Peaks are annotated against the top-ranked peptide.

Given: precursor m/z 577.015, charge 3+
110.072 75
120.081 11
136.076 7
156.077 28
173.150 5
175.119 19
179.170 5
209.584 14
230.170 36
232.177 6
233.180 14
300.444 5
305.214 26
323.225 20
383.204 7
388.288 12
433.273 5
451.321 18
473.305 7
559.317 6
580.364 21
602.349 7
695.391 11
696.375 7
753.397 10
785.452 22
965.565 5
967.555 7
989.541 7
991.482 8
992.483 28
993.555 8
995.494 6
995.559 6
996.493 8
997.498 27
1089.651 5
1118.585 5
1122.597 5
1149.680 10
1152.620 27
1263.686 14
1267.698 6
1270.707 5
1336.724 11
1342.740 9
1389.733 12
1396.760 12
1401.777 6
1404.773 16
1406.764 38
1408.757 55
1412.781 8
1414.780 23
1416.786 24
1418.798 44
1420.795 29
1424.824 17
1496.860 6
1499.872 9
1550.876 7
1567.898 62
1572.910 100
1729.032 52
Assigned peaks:
y1 +K[TMTpro] 451.321
y2 +E 580.364
y3 +D 695.391
b2 +[TMTpro]-PA 473.305
b3 +E 602.349
b5 +K[TMTpro]D 1149.680
precursor 1729.032
tag ion 305.214
Likeliest peptide: [TMTpro]-PAEK[TMTpro]DEK[TMTpro] - 0.80
Measured neutral mass: 1728.023 Da

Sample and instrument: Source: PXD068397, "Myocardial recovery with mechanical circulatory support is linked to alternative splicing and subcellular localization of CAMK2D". Sampled organism(s): Homo sapiens. The sample was digested using trypsin. Instrument: Q Exactive HF-X. Note that fragments of known charge are reported as if singly charged.